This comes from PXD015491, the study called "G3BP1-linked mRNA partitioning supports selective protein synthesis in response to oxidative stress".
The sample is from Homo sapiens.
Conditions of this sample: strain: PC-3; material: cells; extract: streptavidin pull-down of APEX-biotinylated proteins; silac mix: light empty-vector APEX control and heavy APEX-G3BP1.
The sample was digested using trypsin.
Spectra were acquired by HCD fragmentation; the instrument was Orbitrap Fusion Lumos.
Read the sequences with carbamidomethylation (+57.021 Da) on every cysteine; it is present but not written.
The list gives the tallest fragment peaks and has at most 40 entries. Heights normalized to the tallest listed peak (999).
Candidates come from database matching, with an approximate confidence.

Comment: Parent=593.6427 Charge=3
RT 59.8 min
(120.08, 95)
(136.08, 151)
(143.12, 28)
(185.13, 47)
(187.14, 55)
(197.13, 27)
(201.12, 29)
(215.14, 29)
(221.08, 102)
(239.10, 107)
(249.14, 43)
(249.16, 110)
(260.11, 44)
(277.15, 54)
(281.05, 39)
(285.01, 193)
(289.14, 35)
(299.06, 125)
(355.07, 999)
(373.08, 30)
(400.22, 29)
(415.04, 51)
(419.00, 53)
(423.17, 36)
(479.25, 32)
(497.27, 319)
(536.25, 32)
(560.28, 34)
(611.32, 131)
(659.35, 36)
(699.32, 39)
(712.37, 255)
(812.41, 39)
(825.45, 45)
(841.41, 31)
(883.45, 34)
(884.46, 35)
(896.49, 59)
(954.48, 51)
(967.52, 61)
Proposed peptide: YIMQYIAAITNPSQR[+10.0083] - 99%
Modifications: a heavy SILAC label on R15
Calculated monoisotopic mass: 1777.9061 Da
Mass error: +0.1 ppm
Matched intensity: 47%
Organism: Homo sapiens
Measured neutral mass: 1777.906 Da
Stretches of unproven order: Y1-I2, M3-Q4, S13-Q14
Marked peaks:
(120.08, 95) [?]
(136.08, 151) [immonium Y]
(143.12, 28) [?]
(185.13, 47) [y1]
(187.14, 55) [internal IT-CO]
(197.13, 27) [internal IT-H2O]
(201.12, 29) [?]
(215.14, 29) [internal IT]
(221.08, 102) [?]
(239.10, 107) [?]
(249.14, 43) [y4^2+]
(249.16, 110) [a2]
(260.11, 44) [internal MQ]
(277.15, 54) [b2]
(281.05, 39) [?]
(285.01, 193) [?]
(289.14, 35) [?]
(299.06, 125) [?]
(355.07, 999) [?]
(373.08, 30) [?]
(400.22, 29) [y3]
(415.04, 51) [?]
(419.00, 53) [?]
(423.17, 36) [internal MQY]
(479.25, 32) [y4-H2O]
(497.27, 319) [y4]
(536.25, 32) [b4]
(560.28, 34) [?]
(611.32, 131) [y5]
(659.35, 36) [?]
(699.32, 39) [b5]
(712.37, 255) [y6]
(812.41, 39) [b6]
(825.45, 45) [y7]
(841.41, 31) [?]
(883.45, 34) [b7]
(884.46, 35) [b7 13C]
(896.49, 59) [y8]
(954.48, 51) [b8]
(967.52, 61) [y9]